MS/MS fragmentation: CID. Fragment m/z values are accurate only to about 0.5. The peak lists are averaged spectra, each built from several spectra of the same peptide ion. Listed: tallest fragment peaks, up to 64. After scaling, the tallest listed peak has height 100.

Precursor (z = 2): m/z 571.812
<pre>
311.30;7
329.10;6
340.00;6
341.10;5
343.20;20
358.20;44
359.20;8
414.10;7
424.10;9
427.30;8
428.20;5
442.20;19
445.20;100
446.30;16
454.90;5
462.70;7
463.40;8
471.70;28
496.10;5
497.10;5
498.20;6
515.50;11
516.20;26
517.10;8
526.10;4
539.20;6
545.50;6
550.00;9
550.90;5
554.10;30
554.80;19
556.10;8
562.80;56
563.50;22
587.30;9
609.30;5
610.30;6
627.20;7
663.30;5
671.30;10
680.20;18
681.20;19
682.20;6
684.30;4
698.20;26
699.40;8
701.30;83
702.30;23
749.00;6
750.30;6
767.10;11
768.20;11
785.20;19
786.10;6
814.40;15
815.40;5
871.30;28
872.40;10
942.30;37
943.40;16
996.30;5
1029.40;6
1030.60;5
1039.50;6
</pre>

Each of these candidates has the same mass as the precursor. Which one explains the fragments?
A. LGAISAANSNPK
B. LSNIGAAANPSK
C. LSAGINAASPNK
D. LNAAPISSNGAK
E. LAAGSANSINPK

C fits best.

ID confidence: 99%
Fragment assignments:
  358.20 y(3)
  445.20 y(4)
  516.20 y(5)
  587.30 y(6)
  701.30 y(7)
  814.40 y(8)
  871.30 y(9)
  942.30 y(10)
  471.70 y(10)++
  1029.40 y(11)
  515.50 y(11)++
  329.10 b(4)
  442.20 b(5)
  556.10 b(6)
  627.20 b(7)
  698.20 b(8)
  785.20 b(9)
  996.30 b(11)
  498.20 y(5)-H2O
  684.30 y(7)-NH3
  424.10 b(5)-H2O
  539.20 b(6)-NH3
  609.30 b(7)-H2O
  610.30 b(7)-NH3
  681.20 b(8)-NH3
  562.80 precursor-H2O++
  359.20 y(3) isotope
  446.30 y(4) isotope
  517.10 y(5) isotope
  682.20 b(8)-NH3 isotope
  702.30 y(7) isotope
  786.10 b(9) isotope
  815.40 y(8) isotope
  872.40 y(9) isotope
  943.40 y(10) isotope
  1030.60 y(11) isotope